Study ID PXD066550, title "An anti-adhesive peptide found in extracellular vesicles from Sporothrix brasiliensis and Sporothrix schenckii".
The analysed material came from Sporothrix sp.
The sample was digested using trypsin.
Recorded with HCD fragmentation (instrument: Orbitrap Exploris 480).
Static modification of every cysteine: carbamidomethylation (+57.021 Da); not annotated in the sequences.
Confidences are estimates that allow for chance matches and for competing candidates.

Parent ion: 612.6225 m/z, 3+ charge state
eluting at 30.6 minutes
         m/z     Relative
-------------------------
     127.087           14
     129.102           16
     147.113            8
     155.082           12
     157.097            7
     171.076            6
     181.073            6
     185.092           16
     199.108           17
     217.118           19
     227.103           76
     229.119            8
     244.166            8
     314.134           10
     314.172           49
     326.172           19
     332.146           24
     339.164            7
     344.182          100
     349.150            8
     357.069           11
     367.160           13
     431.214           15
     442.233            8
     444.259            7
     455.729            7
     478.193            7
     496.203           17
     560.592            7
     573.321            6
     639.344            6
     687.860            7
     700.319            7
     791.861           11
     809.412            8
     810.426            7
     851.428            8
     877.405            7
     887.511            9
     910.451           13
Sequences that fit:
* STSGIYGNFGQANYSAAK, 55%
Fragment annotation:
- 129.10: y1-H2O
- 147.11: y1
- 171.08: b2-H2O